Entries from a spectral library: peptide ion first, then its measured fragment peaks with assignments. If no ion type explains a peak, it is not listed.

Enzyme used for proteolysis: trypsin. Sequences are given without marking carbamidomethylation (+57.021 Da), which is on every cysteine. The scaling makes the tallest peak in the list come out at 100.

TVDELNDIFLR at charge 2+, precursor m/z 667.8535
1134.5947:77 <y9>
1117.5490:5 <y9-NH3>
1116.6030:8 <y9-H2O>
1019.5707:24 <y8>
1002.4991:3 <y8-NH3>
890.5213:36 <y7>
777.4373:46 <y6>
760.4241:5 <y6-NH3>
663.3692:3 <y5>
548.3566:84 <y4>
540.2488:5 <b5-H2O>
445.1956:6 <b4>
435.2729:18 <y3>
418.2525:15 <y3-NH3>
343.1568:35 <int LND>
316.1498:10 <b3>
288.1972:11 <y2>
271.1706:16 <y2-NH3>
201.1169:18 <b2>
175.1159:29 <y1>
173.1234:100 <a2>
158.0940:8 <y1-NH3>
84.0432:18 <imm(E-H2O)>
How sure: firm, 99%

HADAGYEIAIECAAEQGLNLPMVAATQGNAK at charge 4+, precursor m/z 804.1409
1170.5803:12 <b11>
1087.5624:41 <y11>
928.4291:65 <b9>
900.4283:11 <a9>
859.4613:30 <y9>
857.3774:42 <b8>
839.3685:11 <b8-H2O>
760.3981:20 <y8>
744.3062:100 <b7>
742.3870:10 <y8-H2O>
726.2844:18 <b7-H2O>
689.3559:16 <y7>
618.3099:12 <y6>
615.2504:44 <b6>
597.2591:21 <b6-H2O>
517.2726:16 <y5>
500.2458:14 <y5-NH3>
452.1855:23 <b5>
399.2115:14 <int PMVA>
389.2144:12 <y4>
372.1890:12 <y4-NH3>
328.1653:21 <int PMV>
324.1324:11 <b3>
306.1207:12 <b3-H2O>
303.1125:16 <int CAA>
293.1123:11 <int YE>
285.1503:12 <int GLN>
272.1239:14 <int AAE>
232.0734:10 <int CA>
229.0986:35 <int PM>
209.0974:31 <b2>
181.1030:9 <a2>
173.0888:9 <int AT>
133.0430:9 <imm(C(cam))>
86.0960:54 <imm(L/I)>
How sure: firm, 99%

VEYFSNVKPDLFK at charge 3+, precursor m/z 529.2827
1194.6567:10 <y10>
1047.6079:38 <y9>
960.5673:10 <y8>
846.5197:24 <y7>
747.4449:29 <y6>
722.3132:10 <b6-H2O>
619.3580:97 <y5>
601.3415:33 <y5-H2O>
407.2687:24 <y3>
349.1546:24 <int FSN>
326.1705:58 <int PDL>
294.1771:48 <y2>
229.1147:76 <b2>
201.1191:95 <a2>
147.1110:33 <y1>
136.0732:100 <imm(Y)>
84.0788:67 <imm(K-NH3)>
How sure: firm, 99%